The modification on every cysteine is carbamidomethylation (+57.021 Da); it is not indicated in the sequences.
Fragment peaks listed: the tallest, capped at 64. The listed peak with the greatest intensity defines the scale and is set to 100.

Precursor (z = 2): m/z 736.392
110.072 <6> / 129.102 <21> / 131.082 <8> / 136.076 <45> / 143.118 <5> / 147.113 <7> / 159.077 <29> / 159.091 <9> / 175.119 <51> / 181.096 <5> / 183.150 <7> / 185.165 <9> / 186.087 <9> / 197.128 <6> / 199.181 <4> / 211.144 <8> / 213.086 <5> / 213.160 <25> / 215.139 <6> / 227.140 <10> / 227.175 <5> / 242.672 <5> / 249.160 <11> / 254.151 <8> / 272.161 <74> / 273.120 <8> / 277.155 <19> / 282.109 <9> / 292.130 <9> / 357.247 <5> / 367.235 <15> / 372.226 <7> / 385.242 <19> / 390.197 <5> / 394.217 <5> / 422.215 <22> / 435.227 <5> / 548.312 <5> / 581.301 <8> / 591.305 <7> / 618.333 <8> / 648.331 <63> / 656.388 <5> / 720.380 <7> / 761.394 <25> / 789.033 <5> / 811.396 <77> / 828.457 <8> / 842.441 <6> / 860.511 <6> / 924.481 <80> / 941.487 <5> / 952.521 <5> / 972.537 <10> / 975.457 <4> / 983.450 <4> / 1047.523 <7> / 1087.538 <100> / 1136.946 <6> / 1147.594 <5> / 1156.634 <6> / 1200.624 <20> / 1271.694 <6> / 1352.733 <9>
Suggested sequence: SALLYLYGSTLDR, probability 99%
PTMs: none
Molecular formula: C67H106N16O21
Calculated monoisotopic mass: 1470.7718 Da
Share of listed intensity explained: 66%
Order not shown by the fragments: S1-A2, S9-D12
Identified fragments: 131.082 is a2, 136.076 is imm(Y), 159.077 is b2, 175.119 is y1, 197.128 is internal-TL-H2O, 199.181 is internal-LL-CO, 215.139 is internal-TL, 227.175 is internal-LL, 249.160 is internal-LY-CO, 254.151 is b3-H2O, 272.161 is b3, 273.120 is y2-NH3, 277.155 is internal-LY, 357.247 is a4, 367.235 is b4-H2O, 385.242 is b4, 548.312 is b5, 591.305 is y5, 648.331 is y6, 811.396 is y7, 924.481 is y8, 1087.538 is y9, 1200.624 is y10

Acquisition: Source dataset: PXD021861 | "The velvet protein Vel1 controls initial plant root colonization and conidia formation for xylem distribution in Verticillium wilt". Derived from Verticillium dahliae JR2. Experimental condition: strain: JR2; material: mycelium; medium: potato dextrose medium; time: 72 h growth; extract: GFP-Trap affinity pull-down. Protein cleavage by trypsin. What were the spectra measured on? Q Exactive HF. Charge deconvolution was applied to those fragments whose charge was readable.